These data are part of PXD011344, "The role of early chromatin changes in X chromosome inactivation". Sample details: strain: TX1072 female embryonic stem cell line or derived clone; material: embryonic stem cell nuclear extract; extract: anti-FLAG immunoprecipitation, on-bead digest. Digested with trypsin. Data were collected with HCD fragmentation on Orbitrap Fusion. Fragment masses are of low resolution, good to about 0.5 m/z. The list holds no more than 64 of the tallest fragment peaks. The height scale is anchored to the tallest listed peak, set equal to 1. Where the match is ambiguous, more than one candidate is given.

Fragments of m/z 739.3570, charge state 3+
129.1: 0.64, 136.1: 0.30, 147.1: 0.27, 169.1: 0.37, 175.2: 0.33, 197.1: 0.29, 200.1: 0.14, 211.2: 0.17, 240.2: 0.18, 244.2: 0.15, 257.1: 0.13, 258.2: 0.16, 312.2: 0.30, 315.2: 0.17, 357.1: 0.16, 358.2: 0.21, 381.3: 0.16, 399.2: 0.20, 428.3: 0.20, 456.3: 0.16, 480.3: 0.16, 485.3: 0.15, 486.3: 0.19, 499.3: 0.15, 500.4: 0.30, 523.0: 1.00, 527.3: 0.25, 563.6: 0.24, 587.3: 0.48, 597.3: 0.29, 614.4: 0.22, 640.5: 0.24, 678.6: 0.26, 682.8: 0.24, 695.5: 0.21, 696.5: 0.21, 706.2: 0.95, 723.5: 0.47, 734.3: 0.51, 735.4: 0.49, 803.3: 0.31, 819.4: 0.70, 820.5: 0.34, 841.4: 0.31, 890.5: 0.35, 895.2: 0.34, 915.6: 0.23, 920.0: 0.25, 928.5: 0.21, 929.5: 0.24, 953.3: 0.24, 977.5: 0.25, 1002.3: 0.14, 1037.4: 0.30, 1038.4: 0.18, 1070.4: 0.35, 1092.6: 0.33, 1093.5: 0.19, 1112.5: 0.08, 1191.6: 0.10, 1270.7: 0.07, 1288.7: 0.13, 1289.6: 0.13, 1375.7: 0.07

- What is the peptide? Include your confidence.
  QQTQQVQSPVDSATMSPVER - firm

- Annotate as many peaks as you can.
  175.2	y1+
240.2	b2-NH3+
257.1	b2+
358.2	b3+
486.3	b4+
500.4	y4+
587.3	y5+
597.3	b5-NH3+
614.4	b5+
819.4	y7+
820.5	y7+ iso1
841.4	b7+
890.5	y8+
928.5	b8+
977.5	y9+
1092.6	y10+
1093.5	y10+ iso1
1191.6	y11+
1270.7	y12-H2O+
1288.7	y12+
1289.6	y12+ iso1
1375.7	y13+

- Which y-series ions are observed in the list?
  y1, y4, y5, y7, y8, y9, y10, y11, y12 and y13.

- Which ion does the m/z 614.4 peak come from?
  m/z 614.4 is labelled b5+, which refers to the first 5 residues (QQTQQ), charge 1+.

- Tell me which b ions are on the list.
  b2, b3, b4, b5, b7 and b8.